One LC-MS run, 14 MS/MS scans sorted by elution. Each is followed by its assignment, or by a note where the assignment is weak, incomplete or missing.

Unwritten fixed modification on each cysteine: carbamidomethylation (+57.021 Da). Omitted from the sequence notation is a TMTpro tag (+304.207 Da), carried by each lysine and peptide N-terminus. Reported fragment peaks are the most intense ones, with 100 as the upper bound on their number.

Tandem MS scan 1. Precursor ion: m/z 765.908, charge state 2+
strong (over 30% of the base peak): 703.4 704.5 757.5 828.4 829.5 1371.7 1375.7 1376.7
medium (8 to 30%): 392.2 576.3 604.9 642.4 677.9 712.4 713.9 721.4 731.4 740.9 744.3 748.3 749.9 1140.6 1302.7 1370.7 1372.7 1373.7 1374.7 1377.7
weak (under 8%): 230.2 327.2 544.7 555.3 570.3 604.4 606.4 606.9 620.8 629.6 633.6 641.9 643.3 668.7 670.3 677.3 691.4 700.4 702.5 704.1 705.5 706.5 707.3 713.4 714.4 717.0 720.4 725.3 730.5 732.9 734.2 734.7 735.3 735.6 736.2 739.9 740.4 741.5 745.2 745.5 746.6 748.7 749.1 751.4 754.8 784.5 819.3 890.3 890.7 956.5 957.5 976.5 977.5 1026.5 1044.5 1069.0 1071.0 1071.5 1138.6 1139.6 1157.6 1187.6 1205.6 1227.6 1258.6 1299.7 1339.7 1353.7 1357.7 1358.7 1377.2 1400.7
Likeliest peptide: SYSADGASLTVR
ID confidence: 0.98
Molecular formula: C59[13C]7H108N16[15N]2O23 | Matched intensity: 16% | Protein's organism: Streptomyces formicae | Neutral mass: 1529.801 Da | Specificity: one end was not made by the enzyme | Residues whose order the peaks leave open: A4-D5, G6-A7, S8-R12
Interpreted peaks: {"392.2": "b1", "555.3": "b2", "642.4": "b3", "643.3": "b3 isotope", "703.4": "y7", "828.4": "b5", "956.5": "b7", "976.5": "y10", "1138.6": "b9-H2O", "1139.6": "y11"}

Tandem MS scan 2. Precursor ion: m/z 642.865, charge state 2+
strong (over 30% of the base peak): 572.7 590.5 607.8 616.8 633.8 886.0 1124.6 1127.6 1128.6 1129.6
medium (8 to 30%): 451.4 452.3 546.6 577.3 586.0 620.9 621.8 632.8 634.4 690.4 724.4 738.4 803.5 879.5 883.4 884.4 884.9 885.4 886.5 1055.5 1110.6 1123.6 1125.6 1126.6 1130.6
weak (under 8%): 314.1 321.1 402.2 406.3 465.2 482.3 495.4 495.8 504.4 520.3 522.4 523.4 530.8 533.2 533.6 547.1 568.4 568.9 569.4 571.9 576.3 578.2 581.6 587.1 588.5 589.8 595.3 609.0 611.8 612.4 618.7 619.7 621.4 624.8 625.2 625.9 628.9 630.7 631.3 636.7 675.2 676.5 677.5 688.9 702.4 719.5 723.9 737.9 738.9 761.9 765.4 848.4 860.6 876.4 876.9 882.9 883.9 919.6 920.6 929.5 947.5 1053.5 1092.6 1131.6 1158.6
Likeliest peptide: TNGLLGSYR
ID confidence: 0.90
Molecular formula: C50[13C]7H94N14[15N]2O17 | Matched intensity: 13% | Protein's organism: Streptomyces formicae | Neutral mass: 1283.715 Da | Specificity: one end was not made by the enzyme | Residues whose order the peaks leave open: none
Interpreted peaks: {"321.1": "y2-NH3", "406.3": "b1", "465.2": "y4-NH3", "482.3": "y4", "520.3": "b2", "577.3": "b3", "595.3": "y5", "633.8": "precursor-H2O^2+", "690.4": "b4", "765.4": "y7", "803.5": "b5", "860.6": "b6", "879.5": "y8", "929.5": "b7-H2O", "947.5": "b7", "1092.6": "b8-H2O", "1110.6": "b8"}

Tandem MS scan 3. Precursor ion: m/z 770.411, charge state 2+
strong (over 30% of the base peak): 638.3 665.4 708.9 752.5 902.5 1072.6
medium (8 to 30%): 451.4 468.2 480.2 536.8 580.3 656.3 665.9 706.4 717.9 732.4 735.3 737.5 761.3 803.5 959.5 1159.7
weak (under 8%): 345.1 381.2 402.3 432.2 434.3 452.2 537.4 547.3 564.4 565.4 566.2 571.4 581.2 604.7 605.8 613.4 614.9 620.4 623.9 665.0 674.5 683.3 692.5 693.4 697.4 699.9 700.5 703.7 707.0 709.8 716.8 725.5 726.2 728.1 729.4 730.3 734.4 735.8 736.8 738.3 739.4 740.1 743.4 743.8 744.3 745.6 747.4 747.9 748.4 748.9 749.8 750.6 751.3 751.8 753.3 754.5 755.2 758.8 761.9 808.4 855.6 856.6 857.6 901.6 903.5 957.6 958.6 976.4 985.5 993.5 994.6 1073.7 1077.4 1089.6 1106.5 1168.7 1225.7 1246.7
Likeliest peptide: EIGQAVGLSSTSS
ID confidence: 0.99
Molecular formula: C58[13C]7H111N15[15N]2O25 | Matched intensity: 31% | Protein's organism: Streptomyces formicae | Neutral mass: 1538.807 Da | Specificity: one end was not made by the enzyme | Residues whose order the peaks leave open: G3-Q4, T11-S13
Interpreted peaks: {"381.2": "y4", "434.3": "b1", "468.2": "y5", "547.3": "b2", "620.4": "y7-H2O", "638.3": "y7", "732.4": "b4", "737.5": "y8", "738.3": "y8 isotope", "761.3": "precursor-H2O^2+", "803.5": "b5", "808.4": "y9", "902.5": "b6", "903.5": "b6 isotope", "959.5": "b7", "993.5": "y11", "994.6": "y11 isotope", "1072.6": "b8", "1073.7": "b8 isotope", "1089.6": "y12-NH3", "1106.5": "y12", "1159.7": "b9", "1246.7": "b10"}

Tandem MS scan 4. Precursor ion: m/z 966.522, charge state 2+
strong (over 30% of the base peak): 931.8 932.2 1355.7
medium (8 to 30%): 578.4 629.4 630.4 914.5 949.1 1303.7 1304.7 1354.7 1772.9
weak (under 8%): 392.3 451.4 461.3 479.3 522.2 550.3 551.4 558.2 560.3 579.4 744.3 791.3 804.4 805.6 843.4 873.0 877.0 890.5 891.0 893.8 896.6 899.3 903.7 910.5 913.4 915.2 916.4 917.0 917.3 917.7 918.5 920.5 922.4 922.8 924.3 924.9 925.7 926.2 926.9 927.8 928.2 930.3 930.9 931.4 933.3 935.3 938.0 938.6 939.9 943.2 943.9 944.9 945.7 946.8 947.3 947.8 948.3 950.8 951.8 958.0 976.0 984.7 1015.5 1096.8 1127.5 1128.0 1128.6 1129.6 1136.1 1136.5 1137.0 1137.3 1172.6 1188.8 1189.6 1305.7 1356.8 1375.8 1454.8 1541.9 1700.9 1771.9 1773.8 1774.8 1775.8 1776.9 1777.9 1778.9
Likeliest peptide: SSVPELTGIDAPSGAAR
ID confidence: 0.99
Molecular formula: C76[13C]7H139N21[15N]2O29 | Matched intensity: 20% | Protein's organism: Streptomyces formicae | Neutral mass: 1931.029 Da | Specificity: one end was not made by the enzyme | Residues whose order the peaks leave open: S1-S2, P4-E5, G8-I9, A11-R17
Interpreted peaks: {"479.3": "b2", "550.3": "a3", "578.4": "b3", "579.4": "b3 isotope", "629.4": "y7", "630.4": "y7 isotope", "804.4": "b5", "914.5": "y10", "1015.5": "y11", "1188.8": "b9", "1303.7": "b10", "1354.7": "y14", "1454.8": "b12-NH3", "1541.9": "b13-NH3"}

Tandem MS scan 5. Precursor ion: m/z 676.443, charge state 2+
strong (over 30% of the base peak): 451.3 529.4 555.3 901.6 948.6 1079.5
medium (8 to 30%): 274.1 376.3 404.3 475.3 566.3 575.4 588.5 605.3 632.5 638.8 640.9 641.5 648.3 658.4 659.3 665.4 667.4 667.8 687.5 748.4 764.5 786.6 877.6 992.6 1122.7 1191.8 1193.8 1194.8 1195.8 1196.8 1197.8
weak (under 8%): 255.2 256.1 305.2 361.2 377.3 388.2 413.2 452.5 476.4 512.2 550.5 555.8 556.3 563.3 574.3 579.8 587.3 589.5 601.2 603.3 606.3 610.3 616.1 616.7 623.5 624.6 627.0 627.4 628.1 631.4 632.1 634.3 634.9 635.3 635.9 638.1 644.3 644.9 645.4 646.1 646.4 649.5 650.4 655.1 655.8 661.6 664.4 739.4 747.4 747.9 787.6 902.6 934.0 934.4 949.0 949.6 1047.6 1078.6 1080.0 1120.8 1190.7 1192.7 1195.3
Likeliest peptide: VALVVDK
ID confidence: 0.99
Molecular formula: C50[13C]14H112N10[15N]4O16 | Matched intensity: 32% | Protein's organism: Streptomyces formicae | Neutral mass: 1350.871 Da | Specificity: one end was not made by the enzyme | Residues whose order the peaks leave open: none
Interpreted peaks: {"376.3": "a1", "404.3": "b1", "451.3": "y1", "452.5": "y1 isotope", "475.3": "b2", "476.4": "b2 isotope", "566.3": "y2", "588.5": "b3", "589.5": "b3 isotope", "648.3": "y3-NH3", "649.5": "y3-NH3 isotope", "665.4": "y3", "667.4": "precursor-H2O^2+", "687.5": "b4", "764.5": "y4", "786.6": "b5", "787.6": "b5 isotope", "877.6": "y5", "901.6": "b6", "902.6": "b6 isotope", "948.6": "y6"}

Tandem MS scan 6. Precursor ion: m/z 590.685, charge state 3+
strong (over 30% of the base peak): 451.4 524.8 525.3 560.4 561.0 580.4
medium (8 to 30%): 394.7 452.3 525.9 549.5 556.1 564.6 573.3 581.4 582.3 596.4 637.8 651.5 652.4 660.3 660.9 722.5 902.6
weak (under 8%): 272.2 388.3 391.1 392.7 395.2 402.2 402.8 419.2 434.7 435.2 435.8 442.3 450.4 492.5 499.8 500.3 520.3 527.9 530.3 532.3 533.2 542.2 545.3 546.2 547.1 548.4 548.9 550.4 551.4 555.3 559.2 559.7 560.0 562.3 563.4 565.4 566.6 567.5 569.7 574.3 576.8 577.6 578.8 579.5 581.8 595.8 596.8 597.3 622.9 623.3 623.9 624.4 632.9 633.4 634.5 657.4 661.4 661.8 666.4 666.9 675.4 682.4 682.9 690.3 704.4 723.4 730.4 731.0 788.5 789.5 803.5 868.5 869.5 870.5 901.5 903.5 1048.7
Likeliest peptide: AAGGNILFAAEK
ID confidence: 0.99
Molecular formula: C68[13C]14H134N16[15N]4O22 | Matched intensity: 39% | Protein's organism: Streptomyces formicae | Neutral mass: 1769.033 Da | Specificity: one end was not made by the enzyme | Residues whose order the peaks leave open: A1-N5
Interpreted peaks: {"394.7": "b6^2+", "451.4": "y1 or b7^2+", "525.3": "b8^2+", "548.4": "y7^2+", "560.4": "b9^2+", "580.4": "y2", "581.4": "y2 isotope", "633.4": "y3-H2O", "651.5": "y3", "657.4": "b5-H2O", "660.3": "b11^2+", "675.4": "b5", "722.5": "y4", "723.4": "y4 isotope", "788.5": "b6", "789.5": "b6 isotope", "869.5": "y5", "870.5": "y5 isotope", "901.5": "b7", "1048.7": "b8"}

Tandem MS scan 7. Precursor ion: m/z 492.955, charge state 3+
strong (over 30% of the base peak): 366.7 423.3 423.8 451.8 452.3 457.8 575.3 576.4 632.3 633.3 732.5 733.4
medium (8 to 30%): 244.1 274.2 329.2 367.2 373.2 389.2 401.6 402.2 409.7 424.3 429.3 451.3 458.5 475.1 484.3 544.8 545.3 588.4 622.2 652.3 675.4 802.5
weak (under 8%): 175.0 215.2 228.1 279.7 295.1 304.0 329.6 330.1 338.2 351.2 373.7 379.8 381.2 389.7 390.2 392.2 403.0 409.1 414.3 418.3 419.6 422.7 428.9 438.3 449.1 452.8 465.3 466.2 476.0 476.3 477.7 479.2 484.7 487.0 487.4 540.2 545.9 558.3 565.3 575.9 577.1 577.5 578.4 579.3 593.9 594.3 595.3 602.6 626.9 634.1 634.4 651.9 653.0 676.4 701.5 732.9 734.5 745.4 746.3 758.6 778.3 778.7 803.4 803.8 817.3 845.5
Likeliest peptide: AVTVGLGWDVR
ID confidence: 0.99
Molecular formula: C61[13C]7H110N16[15N]2O18 | Matched intensity: 42% | Neutral mass: 1475.843 Da | Specificity: one end was not made by the enzyme | Residues whose order the peaks leave open: A1-T3
Interpreted peaks: {"274.2": "y2", "366.7": "b5^2+", "373.2": "y6^2+", "389.2": "y3", "401.6": "y7^2+", "423.3": "b6^2+", "451.3": "y8^2+", "544.8": "b8^2+", "575.3": "y4", "632.3": "y5", "633.3": "y5 isotope", "652.3": "b10^2+", "675.4": "b4", "732.5": "b5", "745.4": "y6", "746.3": "y6 isotope", "802.5": "y7", "803.4": "y7 isotope", "845.5": "b6"}

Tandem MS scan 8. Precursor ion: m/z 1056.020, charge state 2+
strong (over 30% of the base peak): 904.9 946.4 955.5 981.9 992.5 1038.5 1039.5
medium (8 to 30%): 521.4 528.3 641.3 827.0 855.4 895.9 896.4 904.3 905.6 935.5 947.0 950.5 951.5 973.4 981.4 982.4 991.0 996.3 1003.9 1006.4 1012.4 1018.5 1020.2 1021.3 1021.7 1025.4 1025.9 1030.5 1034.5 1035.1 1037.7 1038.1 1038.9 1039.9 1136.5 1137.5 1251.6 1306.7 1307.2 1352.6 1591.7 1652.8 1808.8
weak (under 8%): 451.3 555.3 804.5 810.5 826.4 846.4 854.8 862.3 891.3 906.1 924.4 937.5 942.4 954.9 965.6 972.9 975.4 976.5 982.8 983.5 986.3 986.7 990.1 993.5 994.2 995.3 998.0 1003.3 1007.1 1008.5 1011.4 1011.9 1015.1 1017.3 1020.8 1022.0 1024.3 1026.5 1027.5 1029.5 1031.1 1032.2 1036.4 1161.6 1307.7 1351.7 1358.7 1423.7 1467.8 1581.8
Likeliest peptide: SEPANFWNTDNAGVTAL
ID confidence: 0.55
Lower-ranked matches: other - 0.45
Neutral mass: 2110.025 Da
Interpreted peaks: {"521.4": "b2", "950.5": "b6", "975.4": "y10", "1136.5": "b7", "1161.6": "y11", "1351.7": "b9"}

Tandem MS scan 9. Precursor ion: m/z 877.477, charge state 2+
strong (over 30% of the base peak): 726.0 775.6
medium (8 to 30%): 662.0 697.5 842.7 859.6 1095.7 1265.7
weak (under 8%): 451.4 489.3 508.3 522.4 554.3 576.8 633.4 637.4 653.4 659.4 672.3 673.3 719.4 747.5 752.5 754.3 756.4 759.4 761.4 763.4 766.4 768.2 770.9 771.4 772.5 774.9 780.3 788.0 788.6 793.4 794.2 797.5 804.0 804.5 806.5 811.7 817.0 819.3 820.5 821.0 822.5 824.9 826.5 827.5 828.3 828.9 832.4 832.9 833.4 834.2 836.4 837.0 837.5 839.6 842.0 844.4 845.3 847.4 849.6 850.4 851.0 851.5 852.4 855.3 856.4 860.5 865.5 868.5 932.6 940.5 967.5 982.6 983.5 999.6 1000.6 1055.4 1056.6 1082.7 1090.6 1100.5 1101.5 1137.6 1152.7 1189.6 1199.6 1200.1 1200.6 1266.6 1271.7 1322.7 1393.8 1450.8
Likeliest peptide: IANDTLYGLGAGVW
ID confidence: 0.90
Molecular formula: C75[13C]7H125N17[15N]2O23 | Matched intensity: 12% | Protein's organism: Streptomyces formicae | Neutral mass: 1752.939 Da | Specificity: one end was not made by the enzyme | Residues whose order the peaks leave open: I1-L6, L9-G10, V13-W14
Interpreted peaks: {"659.4": "y7", "822.5": "y8", "932.6": "b6", "1095.7": "b7", "1152.7": "b8", "1265.7": "b9 or y12", "1322.7": "b10", "1393.8": "b11", "1450.8": "b12"}

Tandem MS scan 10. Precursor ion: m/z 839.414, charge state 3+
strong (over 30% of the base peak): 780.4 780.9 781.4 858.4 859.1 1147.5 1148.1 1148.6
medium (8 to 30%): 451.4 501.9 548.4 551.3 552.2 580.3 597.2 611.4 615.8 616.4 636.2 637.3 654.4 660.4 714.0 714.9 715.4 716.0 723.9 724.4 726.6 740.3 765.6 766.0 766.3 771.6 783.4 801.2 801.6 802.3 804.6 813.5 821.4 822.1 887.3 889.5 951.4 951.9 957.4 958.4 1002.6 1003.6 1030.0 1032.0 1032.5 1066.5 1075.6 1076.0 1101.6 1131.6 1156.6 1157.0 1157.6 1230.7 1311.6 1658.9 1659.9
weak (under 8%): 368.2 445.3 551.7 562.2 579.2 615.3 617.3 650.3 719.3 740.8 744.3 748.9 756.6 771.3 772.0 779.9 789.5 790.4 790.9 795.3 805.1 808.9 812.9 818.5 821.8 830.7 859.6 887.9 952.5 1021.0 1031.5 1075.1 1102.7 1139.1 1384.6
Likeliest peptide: ANGLSAAIVESELVGGECSYW
ID confidence: 0.90
Molecular formula: C104[13C]7H171N25[15N]2O37S | Matched intensity: 39% | Protein's organism: Streptomyces formicae | Neutral mass: 2515.220 Da | Specificity: one end was not made by the enzyme | Residues whose order the peaks leave open: A1-L4, S5-A6, S11-E12
Interpreted peaks: {"368.2": "y2", "597.2": "y4-H2O", "615.3": "y4", "615.8": "b10^2+", "660.4": "b4", "714.9": "b12-H2O^2+", "723.9": "b12^2+", "744.3": "y5", "771.6": "b13-H2O^2+", "780.4": "b13^2+", "801.2": "y6", "818.5": "b6", "858.4": "y7", "887.3": "b16^2+", "889.5": "b7", "951.9": "b17^2+", "957.4": "y8", "1002.6": "b8", "1003.6": "b8 isotope", "1032.0": "b18^2+", "1075.1": "b19^2+", "1101.6": "b9", "1102.7": "b9 isotope", "1148.1": "b20-H2O^2+", "1157.0": "b20^2+", "1230.7": "b10", "1658.9": "b14", "1659.9": "b14 isotope"}

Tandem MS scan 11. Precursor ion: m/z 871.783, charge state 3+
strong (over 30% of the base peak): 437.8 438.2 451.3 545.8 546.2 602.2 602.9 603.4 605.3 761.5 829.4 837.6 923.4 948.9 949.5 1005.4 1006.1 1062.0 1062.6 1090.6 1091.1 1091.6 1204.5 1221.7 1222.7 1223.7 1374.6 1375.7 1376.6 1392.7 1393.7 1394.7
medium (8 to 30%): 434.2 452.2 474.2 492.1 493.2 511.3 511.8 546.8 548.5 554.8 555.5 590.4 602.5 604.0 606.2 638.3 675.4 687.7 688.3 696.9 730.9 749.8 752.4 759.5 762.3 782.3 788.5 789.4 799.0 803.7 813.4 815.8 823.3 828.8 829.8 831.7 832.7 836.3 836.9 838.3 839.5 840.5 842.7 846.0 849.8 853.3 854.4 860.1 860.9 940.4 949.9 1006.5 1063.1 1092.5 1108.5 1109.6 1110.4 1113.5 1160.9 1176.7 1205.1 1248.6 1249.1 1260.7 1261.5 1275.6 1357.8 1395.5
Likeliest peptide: EGVGNLFSLPEGYEVILGNGGST
ID confidence: 0.85
Lower-ranked matches: other - 0.15
Molecular formula: C110[13C]7H182N26[15N]2O39 | Matched intensity: 21% | Protein's organism: Streptomyces formicae | Neutral mass: 2612.327 Da | Specificity: one end was not made by the enzyme | Residues whose order the peaks leave open: G2-V3, G4-N5, L6-S8, P10-V15, G18-G21, S22-T23
Interpreted peaks: {"434.2": "b1", "492.1": "y6", "590.4": "b3", "605.3": "y7", "761.5": "b5", "762.3": "b5 isotope", "948.9": "b15^2+", "1005.4": "b16^2+", "1062.0": "b17^2+", "1090.6": "b18^2+ or b8-H2O", "1108.5": "b8", "1204.5": "b21^2+", "1221.7": "b9", "1392.7": "y14"}

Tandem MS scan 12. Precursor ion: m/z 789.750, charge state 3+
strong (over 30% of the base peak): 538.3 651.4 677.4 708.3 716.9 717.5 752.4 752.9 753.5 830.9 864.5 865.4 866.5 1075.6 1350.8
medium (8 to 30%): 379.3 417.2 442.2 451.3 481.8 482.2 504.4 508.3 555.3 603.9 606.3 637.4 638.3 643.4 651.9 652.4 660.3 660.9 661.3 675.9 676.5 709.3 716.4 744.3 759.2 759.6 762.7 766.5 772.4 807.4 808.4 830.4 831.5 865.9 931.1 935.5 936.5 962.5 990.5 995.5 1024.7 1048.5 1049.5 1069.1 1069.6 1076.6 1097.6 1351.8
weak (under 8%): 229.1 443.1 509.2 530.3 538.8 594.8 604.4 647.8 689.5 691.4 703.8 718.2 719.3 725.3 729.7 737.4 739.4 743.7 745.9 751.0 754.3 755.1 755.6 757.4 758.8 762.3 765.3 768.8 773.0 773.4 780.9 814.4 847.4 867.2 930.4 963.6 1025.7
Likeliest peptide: VADETAVDTLIAGVAEEFGR
ID confidence: 0.90
Molecular formula: C97[13C]7H168N24[15N]2O36 | Matched intensity: 31% | Protein's organism: Streptomyces formicae | Neutral mass: 2366.228 Da | Specificity: one end was not made by the enzyme | Residues whose order the peaks leave open: V1-V7, D8-L10, F18-R20
Interpreted peaks: {"379.3": "y3", "508.3": "y4", "509.2": "y4 isotope", "637.4": "y5", "651.4": "b10-H2O^2+", "660.3": "b10^2+", "689.5": "y13^2+", "708.3": "y6", "709.3": "y6 isotope", "716.9": "b11^2+", "752.4": "b12^2+", "780.9": "b13^2+", "807.4": "y7", "830.9": "b14^2+", "847.4": "y8-NH3", "864.5": "y8", "865.4": "y8 isotope", "865.9": "b15^2+", "935.5": "y9", "990.5": "b7", "1048.5": "y10", "1049.5": "y10 isotope"}

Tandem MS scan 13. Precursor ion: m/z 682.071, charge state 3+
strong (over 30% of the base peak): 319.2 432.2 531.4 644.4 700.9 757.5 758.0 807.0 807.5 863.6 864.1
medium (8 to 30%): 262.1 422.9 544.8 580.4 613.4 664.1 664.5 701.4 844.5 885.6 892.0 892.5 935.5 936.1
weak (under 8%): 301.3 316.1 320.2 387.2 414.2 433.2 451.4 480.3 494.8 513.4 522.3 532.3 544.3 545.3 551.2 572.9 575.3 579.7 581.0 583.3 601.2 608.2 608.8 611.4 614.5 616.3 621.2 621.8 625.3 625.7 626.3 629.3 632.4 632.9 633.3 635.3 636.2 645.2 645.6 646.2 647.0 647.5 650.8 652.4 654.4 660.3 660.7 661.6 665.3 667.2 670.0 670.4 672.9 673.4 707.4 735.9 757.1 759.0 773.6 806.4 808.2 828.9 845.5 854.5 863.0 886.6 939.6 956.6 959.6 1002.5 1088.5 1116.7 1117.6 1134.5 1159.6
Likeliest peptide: LIELADEAQLLVLGSR
ID confidence: 0.99
Molecular formula: C85[13C]7H159N21[15N]2O28 | Matched intensity: 51% | Protein's organism: Streptomyces formicae | Neutral mass: 2043.191 Da | Specificity: one end was not made by the enzyme | Residues whose order the peaks leave open: L1-L4, Q9-L10, L11-V12
Interpreted peaks: {"262.1": "y2", "319.2": "y3", "422.9": "b5^2+", "432.2": "y4", "433.2": "y4 isotope", "531.4": "y5 or b2", "544.8": "b7^2+", "580.4": "b8^2+", "644.4": "y6", "700.9": "b10^2+", "773.6": "b4", "807.0": "b12^2+", "844.5": "b5", "845.5": "b5 isotope", "863.6": "b13^2+", "885.6": "y8", "886.6": "y8 isotope", "892.0": "b14^2+", "935.5": "b15^2+", "956.6": "y9", "959.6": "b6", "1088.5": "b7", "1159.6": "b8"}

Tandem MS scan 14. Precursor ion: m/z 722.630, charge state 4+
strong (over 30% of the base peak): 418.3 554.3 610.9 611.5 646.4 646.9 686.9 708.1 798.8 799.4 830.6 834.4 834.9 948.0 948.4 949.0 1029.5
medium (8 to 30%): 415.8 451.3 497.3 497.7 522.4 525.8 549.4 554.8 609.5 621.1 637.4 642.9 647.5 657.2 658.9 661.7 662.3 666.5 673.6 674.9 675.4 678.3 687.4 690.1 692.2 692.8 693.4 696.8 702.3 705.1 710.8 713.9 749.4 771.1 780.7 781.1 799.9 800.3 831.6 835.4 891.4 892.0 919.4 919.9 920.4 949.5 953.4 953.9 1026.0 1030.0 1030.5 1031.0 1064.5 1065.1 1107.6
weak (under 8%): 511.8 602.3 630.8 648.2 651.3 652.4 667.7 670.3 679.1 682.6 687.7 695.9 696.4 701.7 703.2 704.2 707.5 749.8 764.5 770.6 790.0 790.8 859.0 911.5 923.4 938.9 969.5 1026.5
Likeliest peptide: LPSDLYGGLAGVGLALDSLAESTGER + a sodium ion in place of a proton (+21.982 Da) (site open)
ID confidence: 0.90
Protein's organism: Streptomyces formicae | Neutral mass: 2886.491 Da
Interpreted peaks: {"418.3": "b1", "549.4": "y5", "602.3": "b3", "678.3": "y6", "679.1": "y6 isotope", "692.2": "y13^2+", "749.4": "y7", "770.6": "y15^2+", "799.4": "y16^2+", "830.6": "b5", "831.6": "b5 isotope", "834.4": "y17^2+", "919.4": "y19^2+", "948.0": "y20^2+", "1029.5": "y21^2+", "1107.6": "b8"}

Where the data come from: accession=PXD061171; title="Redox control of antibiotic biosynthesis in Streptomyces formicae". The sample material stems from Streptomyces formicae. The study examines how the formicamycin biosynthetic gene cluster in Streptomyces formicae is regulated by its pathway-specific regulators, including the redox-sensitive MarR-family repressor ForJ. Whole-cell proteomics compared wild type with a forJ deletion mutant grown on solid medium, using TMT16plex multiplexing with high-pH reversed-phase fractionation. Digestion: trypsin. Instrument: Orbitrap Eclipse (fragmentation by CID). Fragment masses are of low resolution, good to about 0.5 m/z.